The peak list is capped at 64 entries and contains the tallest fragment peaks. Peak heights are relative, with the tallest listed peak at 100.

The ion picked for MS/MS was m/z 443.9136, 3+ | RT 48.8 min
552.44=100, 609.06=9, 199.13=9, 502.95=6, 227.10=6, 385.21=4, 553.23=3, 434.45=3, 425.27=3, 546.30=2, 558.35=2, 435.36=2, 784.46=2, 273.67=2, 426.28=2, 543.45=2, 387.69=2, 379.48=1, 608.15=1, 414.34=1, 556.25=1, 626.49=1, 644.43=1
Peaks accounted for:
546.30 y5
273.67 y5^2
502.95 y9^2
552.44 y10^2
609.06 y11^2
227.10 b2
784.46 b7
199.13 a2
Putative peptide: LIVDDLDVN[+0.9840]GKK [85%] / something else [15%]
Modified residues: deamidation on N9; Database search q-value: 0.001

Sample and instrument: Protein digestion was performed with trypsin. Acquisition: CID on LTQ Orbitrap Velos. The fragment scans are low resolution (about ±0.5 m/z).